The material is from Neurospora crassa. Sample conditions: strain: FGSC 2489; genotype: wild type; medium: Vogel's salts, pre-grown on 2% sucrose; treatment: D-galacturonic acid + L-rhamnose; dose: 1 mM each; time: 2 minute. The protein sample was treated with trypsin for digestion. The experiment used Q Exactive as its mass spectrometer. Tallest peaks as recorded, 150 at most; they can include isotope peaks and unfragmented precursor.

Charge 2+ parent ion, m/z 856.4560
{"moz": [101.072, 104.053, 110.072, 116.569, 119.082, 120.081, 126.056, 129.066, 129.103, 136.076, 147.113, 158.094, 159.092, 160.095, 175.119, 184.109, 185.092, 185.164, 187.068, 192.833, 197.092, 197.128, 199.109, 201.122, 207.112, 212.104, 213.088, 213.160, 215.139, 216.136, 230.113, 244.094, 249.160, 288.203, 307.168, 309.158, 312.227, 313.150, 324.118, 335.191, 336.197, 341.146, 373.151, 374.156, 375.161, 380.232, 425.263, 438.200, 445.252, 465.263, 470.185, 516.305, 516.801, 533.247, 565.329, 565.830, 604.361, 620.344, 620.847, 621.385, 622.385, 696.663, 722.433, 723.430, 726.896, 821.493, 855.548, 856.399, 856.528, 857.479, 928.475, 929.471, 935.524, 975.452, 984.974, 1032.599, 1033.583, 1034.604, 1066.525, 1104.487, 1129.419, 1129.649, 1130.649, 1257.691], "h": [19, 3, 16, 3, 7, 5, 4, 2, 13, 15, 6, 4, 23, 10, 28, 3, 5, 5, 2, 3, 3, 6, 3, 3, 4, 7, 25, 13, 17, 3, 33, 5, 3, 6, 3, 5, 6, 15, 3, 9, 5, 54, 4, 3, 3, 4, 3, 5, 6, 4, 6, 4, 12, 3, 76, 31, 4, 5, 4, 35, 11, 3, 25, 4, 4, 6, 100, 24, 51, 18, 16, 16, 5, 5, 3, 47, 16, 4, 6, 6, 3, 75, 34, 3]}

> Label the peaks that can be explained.
175.119 is y1; 288.203 is y2; 425.263 is y3; 621.385 is y5; 722.433 is y6; 821.493 is y7; 1032.599 is y9; 516.801 is y9(2+); 1129.649 is y10; 565.329 is y10(2+); 1257.691 is y11; 158.094 is y1-NH3; 604.361 is y5-NH3; 620.344 is y11-H2O(2+); 215.139 is a2; 184.109 is internal-PN-CO; 185.092 is internal-PD-CO; 197.128 is internal-PV; 199.109 is internal-TP; 201.122 is internal-VT; 212.104 is internal-PN; 213.088 is internal-PD; 244.094 is internal-DQ; 309.158 is internal-PPN; 341.146 is internal-PDQ; 438.200 is internal-PDQP; 101.072 is imm. Q; 110.072 is imm. H; 565.830 is y10(2+)+i; 620.847 is y11-H2O(2+)+i; 622.385 is y5+i; 723.430 is y6+i; 1130.649 is y10+i

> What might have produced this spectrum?
EIPDQPPNVTPVHLR
Posterior probability: 99%